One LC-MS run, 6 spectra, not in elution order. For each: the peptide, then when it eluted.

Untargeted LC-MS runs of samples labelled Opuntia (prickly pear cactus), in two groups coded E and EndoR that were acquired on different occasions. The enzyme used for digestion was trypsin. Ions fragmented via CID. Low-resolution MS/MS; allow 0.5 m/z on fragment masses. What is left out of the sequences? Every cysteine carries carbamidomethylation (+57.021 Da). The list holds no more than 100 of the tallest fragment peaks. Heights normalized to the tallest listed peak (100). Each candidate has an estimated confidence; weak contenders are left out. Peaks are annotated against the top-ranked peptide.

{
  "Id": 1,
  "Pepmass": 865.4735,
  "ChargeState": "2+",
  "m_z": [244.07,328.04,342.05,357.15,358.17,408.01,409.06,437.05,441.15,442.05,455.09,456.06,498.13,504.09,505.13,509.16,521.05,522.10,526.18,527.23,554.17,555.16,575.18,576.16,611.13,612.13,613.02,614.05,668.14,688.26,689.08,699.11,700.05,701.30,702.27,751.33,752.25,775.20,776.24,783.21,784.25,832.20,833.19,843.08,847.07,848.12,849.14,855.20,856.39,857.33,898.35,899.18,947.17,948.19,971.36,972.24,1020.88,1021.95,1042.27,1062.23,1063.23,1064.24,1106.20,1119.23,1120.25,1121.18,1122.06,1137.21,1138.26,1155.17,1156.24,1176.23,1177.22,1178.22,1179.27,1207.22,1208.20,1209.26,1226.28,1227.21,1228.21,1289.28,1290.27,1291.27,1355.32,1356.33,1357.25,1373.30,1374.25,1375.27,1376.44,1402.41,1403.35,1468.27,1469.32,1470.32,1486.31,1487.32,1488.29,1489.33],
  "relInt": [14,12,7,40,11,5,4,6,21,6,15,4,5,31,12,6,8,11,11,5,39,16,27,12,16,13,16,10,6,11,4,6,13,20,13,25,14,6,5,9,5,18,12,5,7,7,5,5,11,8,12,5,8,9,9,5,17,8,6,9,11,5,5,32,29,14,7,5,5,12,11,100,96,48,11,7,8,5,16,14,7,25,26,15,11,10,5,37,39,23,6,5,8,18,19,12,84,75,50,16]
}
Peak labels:
* 244.07 = y2 +PK
* 357.15 = y3 +I
* 504.09 = y4 +F
* 575.18 = y5 +A
* 688.26 = y6 +L
* 775.20 = y7 +S
* 832.20 = y8 +G
* 947.17 = y9 +D
* 1062.23 = y10 +D
* 1119.23 = y11 +G
* 1176.23 = y12 +G
* 1289.28 = y13 +L
* 1402.41 = y14 +L
* 751.33 = y15²⁺ +V
* 328.04 = b3 +VEV
* 441.15 = b4 +L
* 554.17 = b5 +L
* 611.13 = b6 +G
* 668.14 = b7 +G
* 783.21 = b8 +D
* 898.35 = b9 +D
* 1042.27 = b11 +GS
* 1155.17 = b12 +L
* 1226.28 = b13 +A
* 1373.30 = b14 +F
* 1486.31 = b15 +I
* 1137.21 = b12-H2O
* 1208.20 = b13-H2O
* 1355.32 = b14-H2O
* 526.18 = a5
* 856.39 = prec-H2O²⁺
* 358.17 = y3 iso1
* 442.05 = b4 iso1
* 505.13 = y4 iso1
* 555.16 = b5 iso1
* 576.16 = y5 iso1
* 689.08 = y6 iso1
* 784.25 = b8 iso1
* 833.19 = y8 iso1
* 899.18 = b9 iso1
* 1156.24 = b12 iso1
* 1209.26 = b13-H2O iso1
* 1227.21 = b13 iso1
* 1356.33 = b14-H2O iso1
* 1374.25 = b14 iso1
* 1487.32 = b15 iso1
Assignment: VEVLLGGDDGSLAFIPK
Assignment confidence: firm
Other candidates: none in contention
Eluted at 74.1 min

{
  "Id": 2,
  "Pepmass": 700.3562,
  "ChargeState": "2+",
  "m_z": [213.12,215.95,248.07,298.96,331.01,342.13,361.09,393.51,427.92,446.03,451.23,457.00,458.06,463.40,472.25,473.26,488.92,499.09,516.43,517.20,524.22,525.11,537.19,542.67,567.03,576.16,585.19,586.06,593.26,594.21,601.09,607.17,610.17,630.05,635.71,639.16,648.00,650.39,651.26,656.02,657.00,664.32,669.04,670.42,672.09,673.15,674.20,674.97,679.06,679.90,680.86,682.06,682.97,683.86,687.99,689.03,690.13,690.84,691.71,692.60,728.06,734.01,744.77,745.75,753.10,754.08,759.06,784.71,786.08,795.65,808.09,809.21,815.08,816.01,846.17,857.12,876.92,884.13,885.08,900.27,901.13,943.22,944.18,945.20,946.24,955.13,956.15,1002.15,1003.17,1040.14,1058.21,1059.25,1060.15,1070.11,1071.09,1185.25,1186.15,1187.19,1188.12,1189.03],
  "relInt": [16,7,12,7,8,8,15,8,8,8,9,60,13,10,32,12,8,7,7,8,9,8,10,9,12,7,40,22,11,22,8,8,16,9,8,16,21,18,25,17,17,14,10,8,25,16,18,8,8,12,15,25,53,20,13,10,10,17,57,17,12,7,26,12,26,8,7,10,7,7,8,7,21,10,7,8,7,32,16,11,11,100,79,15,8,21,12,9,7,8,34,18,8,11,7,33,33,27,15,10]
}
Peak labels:
* 585.19 = y5
* 672.09 = y6 +S
* 759.06 = y7 +S
* 846.17 = y8 +S
* 943.22 = y9 +P
* 472.25 = y9²⁺
* 1058.21 = y10 +D
* 594.21 = y11²⁺ +E
* 457.00 = b4
* 728.06 = b7 +PSS
* 815.08 = b8 +S
* 1040.14 = y10-H2O
* 458.06 = b4 iso1
* 816.01 = b8 iso1
* 1059.25 = y10 iso1
Assignment: VLEDPSSSPEAIR
Assignment confidence: firm
Other candidates: none in contention
Eluted at 36.2 min

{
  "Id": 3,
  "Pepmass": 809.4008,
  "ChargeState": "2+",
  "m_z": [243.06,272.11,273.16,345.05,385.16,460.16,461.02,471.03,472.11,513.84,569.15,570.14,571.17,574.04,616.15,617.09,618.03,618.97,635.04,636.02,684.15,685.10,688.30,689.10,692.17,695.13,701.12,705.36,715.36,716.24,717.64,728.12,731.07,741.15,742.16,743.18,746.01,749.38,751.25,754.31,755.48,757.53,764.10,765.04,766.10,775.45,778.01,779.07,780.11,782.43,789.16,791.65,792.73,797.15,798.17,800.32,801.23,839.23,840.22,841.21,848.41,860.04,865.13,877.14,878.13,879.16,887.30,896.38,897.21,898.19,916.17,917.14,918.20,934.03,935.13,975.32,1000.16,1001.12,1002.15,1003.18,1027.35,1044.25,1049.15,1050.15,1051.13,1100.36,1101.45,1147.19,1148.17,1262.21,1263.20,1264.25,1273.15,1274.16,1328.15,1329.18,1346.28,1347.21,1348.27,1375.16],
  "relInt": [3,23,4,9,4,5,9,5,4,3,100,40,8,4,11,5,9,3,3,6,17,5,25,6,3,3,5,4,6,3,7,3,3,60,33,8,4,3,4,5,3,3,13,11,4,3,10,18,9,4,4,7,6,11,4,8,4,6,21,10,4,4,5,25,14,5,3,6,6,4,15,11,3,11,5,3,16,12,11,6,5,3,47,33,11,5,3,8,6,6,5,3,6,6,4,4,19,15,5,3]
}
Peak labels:
* 272.11 = y2 +PR
* 385.16 = y3 +L
* 569.15 = y5 +PS
* 684.15 = y6 +D
* 741.15 = y7 +G
* 840.22 = y8 +V
* 1000.16 = y9 +C
* 1147.19 = y10 +F
* 1262.21 = y11 +D
* 688.30 = y12²⁺ +L
* 243.06 = b2 +IE
* 471.03 = b4 +LD
* 618.03 = b5 +F
* 778.01 = b6 +C
* 877.14 = b7 +V
* 934.03 = b8 +G
* 1049.15 = b9 +D
* 1346.28 = b12 +PSL
* 916.17 = b8-H2O
* 570.14 = y5 iso1
* 618.97 = b5 iso1
* 685.10 = y6 iso1
* 742.16 = y7 iso1
* 841.21 = y8 iso1
* 878.13 = b7 iso1
* 917.14 = b8-H2O iso1
* 935.13 = b8 iso1
* 1001.12 = y9 iso1
* 1050.15 = b9 iso1
* 1148.17 = y10 iso1
* 1263.20 = y11 iso1
* 1347.21 = b12 iso1
Assignment: IELDFCVGDPSLPR
Assignment confidence: firm
Other candidates: none in contention
Eluted at 67.9 min

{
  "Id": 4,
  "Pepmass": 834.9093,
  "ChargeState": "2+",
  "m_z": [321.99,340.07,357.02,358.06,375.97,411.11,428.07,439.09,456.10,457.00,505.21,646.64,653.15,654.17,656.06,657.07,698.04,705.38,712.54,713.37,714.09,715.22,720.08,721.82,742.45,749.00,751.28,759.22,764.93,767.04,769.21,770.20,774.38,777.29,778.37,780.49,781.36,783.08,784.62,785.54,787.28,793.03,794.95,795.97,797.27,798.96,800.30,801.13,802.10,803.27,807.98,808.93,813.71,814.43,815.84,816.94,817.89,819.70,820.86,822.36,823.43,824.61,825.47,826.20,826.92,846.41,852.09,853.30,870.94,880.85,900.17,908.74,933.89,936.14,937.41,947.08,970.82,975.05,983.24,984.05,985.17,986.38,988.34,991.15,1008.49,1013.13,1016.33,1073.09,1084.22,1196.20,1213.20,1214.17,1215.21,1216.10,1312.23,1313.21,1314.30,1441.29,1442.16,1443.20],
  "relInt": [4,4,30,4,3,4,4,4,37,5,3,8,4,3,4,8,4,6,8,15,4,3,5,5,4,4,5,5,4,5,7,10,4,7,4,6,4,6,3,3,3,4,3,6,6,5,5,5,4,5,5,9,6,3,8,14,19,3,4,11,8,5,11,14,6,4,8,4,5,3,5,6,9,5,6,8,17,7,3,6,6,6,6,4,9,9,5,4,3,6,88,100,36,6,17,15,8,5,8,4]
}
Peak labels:
* 375.97 = y3 +DNK
* 505.21 = y4 +E
* 1213.20 = y10
* 1312.23 = y11 +V
* 657.07 = y11²⁺
* 357.02 = b3 +NLE
* 456.10 = b4 +V
* 340.07 = b3-NH3
* 439.09 = b4-NH3
* 800.30 = b7-NH3
* 428.07 = a4
* 825.47 = prec-H2O²⁺
* 457.00 = b4 iso1
* 1313.21 = y11 iso1
Assignment: NLEVPTYSFLEDNK
Assignment confidence: firm
Other candidates: none in contention
Eluted at 64.7 min

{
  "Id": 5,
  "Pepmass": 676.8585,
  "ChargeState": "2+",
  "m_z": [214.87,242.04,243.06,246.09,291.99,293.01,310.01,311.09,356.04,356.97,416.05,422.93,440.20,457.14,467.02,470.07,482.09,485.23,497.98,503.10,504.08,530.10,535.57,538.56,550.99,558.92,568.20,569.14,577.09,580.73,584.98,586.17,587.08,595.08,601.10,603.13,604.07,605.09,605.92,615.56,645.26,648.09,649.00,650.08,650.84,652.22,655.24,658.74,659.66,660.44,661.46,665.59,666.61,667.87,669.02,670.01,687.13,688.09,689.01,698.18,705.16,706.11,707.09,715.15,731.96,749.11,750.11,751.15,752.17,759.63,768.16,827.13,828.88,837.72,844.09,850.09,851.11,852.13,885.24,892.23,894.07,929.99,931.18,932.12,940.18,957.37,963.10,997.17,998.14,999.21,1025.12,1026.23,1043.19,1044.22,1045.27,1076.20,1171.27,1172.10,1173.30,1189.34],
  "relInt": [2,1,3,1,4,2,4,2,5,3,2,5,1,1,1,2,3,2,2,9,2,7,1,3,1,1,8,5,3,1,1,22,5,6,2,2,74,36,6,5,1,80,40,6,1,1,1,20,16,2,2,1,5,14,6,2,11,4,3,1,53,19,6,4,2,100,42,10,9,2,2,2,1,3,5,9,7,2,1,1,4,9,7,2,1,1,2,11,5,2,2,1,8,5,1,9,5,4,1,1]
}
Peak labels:
* 310.01 = y2 +QY
* 422.93 = y3 +L
* 648.09 = y6 +PGA
* 749.11 = y7 +T
* 850.09 = y8 +T
* 997.17 = y9 +F
* 356.04 = b3 +ELL
* 503.10 = b4 +F
* 604.07 = b5 +T
* 705.16 = b6 +T
* 1043.19 = b10
* 1171.27 = b11 +Q
* 586.17 = b5-H2O
* 687.13 = b6-H2O
* 667.87 = prec-H2O²⁺
* 504.08 = b4 iso1
* 605.09 = b5 iso1
* 649.00 = y6 iso1
* 688.09 = b6-H2O iso1
* 706.11 = b6 iso1
* 750.11 = y7 iso1
* 998.14 = y9 iso1
* 1044.22 = b10 iso1
* 1172.10 = b11 iso1
Assignment: ELLFTTPGALQY
Assignment confidence: firm
Other candidates: none in contention
Eluted at 78.8 min

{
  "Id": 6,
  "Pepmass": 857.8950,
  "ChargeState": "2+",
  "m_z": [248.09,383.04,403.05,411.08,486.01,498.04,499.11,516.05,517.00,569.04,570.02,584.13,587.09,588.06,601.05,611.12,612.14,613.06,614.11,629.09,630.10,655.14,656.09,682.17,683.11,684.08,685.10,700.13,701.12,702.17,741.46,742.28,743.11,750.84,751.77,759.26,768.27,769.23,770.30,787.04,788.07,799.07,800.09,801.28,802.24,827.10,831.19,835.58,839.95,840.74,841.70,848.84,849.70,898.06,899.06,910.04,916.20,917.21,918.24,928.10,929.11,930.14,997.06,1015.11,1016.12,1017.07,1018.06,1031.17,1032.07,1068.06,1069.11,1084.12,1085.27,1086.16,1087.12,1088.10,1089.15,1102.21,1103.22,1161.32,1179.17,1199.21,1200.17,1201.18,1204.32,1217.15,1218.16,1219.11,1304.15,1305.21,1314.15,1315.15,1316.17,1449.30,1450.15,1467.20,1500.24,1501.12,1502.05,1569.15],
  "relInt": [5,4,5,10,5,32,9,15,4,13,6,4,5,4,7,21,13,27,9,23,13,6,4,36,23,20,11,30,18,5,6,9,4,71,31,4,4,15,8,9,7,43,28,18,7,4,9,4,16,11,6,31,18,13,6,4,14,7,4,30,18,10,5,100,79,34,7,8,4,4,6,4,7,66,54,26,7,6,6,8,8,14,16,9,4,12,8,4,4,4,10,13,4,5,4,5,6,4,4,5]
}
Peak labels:
* 248.09 = y2 +TK
* 411.08 = y3 +Y
* 498.04 = y4 +S
* 613.06 = y5 +D
* 684.08 = y6 +A
* 799.07 = y7 +D
* 928.10 = y8 +E
* 1015.11 = y9 +S
* 1086.16 = y10 +A
* 750.84 = y13²⁺ +WDL
* 516.05 = b4
* 629.09 = b5 +L
* 700.13 = b6 +A
* 787.04 = b7 +S
* 916.20 = b8 +E
* 1031.17 = b9 +D
* 1102.21 = b10 +A
* 383.04 = b3-H2O
* 611.12 = b5-H2O
* 682.17 = b6-H2O
* 769.23 = b7-H2O
* 1449.30 = b13-H2O
* 601.05 = a5
* 759.26 = a7
* 1199.21 = y11 or b11-H2O
* 848.84 = prec-H2O²⁺
* 499.11 = y4 iso1
* 517.00 = b4 iso1
* 614.11 = y5 iso1
* 685.10 = y6 iso1
* 701.12 = b6 iso1
* 770.30 = b7-H2O iso1
* 800.09 = y7 iso1
* 917.21 = b8 iso1
* 929.11 = y8 iso1
* 1016.12 = y9 iso1
* 1032.07 = b9 iso1
* 1087.12 = y10 iso1
* 1450.15 = b13-H2O iso1
Assignment: LTWDLASEDADSYTK
Assignment confidence: firm
Other candidates: none in contention
Eluted at 57.7 min